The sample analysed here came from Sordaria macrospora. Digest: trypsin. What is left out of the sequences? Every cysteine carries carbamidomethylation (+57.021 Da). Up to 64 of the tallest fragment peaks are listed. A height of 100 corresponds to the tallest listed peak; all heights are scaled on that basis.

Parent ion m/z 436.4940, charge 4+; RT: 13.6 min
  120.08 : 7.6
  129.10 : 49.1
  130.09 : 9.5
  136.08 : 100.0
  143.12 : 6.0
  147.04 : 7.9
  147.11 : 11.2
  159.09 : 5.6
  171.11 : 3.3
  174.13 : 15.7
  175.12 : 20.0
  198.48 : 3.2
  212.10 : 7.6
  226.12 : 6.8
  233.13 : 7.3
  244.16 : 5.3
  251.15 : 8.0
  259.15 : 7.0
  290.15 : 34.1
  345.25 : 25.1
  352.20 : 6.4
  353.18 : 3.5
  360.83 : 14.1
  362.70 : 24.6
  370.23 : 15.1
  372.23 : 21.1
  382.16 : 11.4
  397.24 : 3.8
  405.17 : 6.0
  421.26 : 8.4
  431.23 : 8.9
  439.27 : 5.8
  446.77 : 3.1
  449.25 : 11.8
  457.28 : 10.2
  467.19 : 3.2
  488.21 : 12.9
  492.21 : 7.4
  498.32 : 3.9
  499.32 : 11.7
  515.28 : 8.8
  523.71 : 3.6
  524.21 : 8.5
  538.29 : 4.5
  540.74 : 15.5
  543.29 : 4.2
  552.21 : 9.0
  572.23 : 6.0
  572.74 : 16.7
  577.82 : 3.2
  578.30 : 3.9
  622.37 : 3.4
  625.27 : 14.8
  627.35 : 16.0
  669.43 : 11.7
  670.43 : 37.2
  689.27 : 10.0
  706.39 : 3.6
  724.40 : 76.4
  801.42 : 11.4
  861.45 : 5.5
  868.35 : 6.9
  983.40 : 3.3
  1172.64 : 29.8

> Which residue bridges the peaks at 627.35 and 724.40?
The difference is 97.05, which corresponds to proline (P), residue mass 97.05.

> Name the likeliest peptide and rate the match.
1. LKQSNPTLHPPSAPQK [near certain]

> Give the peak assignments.
147.11 is y1 +K, 372.23 is y3 +PQ, 627.35 is y6 +PSA, 724.40 is y7 +P, 362.70 is y7^2, 861.45 is y8 +H, 431.23 is y8^2, 538.29 is y10^2 +TL, 1172.64 is y11 +P, 457.28 is b4, 129.10 is y1-H2O, 130.09 is y1-NH3, 706.39 is y7-H2O, 577.82 is y11-H2O^2, 439.27 is b4-H2O, 352.20 is TLH internal, 353.18 is PPSA internal, 449.25 is PTLH internal